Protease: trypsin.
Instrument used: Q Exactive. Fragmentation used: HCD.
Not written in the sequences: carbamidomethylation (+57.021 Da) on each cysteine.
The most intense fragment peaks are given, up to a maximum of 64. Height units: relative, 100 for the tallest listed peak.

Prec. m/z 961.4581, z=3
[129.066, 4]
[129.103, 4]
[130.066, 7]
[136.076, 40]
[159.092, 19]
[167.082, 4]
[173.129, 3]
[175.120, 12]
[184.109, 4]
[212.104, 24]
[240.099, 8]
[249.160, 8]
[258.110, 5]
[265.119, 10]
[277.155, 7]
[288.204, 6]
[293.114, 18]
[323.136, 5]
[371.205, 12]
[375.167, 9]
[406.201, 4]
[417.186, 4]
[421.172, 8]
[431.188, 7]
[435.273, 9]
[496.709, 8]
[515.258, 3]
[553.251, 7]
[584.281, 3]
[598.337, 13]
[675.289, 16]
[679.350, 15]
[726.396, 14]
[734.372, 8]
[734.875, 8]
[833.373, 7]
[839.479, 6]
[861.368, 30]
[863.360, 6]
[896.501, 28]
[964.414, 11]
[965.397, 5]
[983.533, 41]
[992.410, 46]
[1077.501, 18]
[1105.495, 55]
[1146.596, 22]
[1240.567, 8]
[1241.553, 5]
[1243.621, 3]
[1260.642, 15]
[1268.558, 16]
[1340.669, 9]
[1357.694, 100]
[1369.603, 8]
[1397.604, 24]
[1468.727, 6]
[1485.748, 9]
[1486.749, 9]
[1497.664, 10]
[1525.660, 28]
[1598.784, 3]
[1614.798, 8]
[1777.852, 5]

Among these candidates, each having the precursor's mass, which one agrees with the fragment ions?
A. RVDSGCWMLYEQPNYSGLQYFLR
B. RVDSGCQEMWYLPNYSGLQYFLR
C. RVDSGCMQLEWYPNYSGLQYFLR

A, which is RVDSGCWMLYEQPNYSGLQYFLR.

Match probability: 0.99
Assigned peaks: immonium Y (136.076), immonium W (159.092), y1 (175.120), int. PN-CO (184.109), int. PN (212.104), int. EQ-H2O (240.099), int. LY-CO (249.160), int. EQ (258.110), int. YE-CO (265.119), int. LY (277.155), y2 (288.204), int. YE (293.114), b3 (371.205), int. PNY (375.167), int. LYE (406.201), int. YEQ (421.172), b7^2 (431.188), y3 (435.273), b8^2 (496.709), b5 (515.258), b9^2 (553.251), y4 (598.337), b6 (675.289), y11^2 (679.350), y5 (726.396), y12-H2O^2 (734.372), y12-H2O^2 13C (734.875), a7 (833.373), y6 (839.479), b7 (861.368), y7 (896.501), a8 (964.414), y8 (983.533), b8 (992.410), a9 (1077.501), b9 (1105.495), y9 (1146.596), a10 (1240.567), y10-NH3 (1243.621), y10 (1260.642), b10 (1268.558), y11-NH3 (1340.669), y11 (1357.694), a11 (1369.603), b11 (1397.604), y12-NH3 (1468.727), y12 (1485.748), y12 13C (1486.749), a12 (1497.664), b12 (1525.660), y13 (1614.798), y14 (1777.852)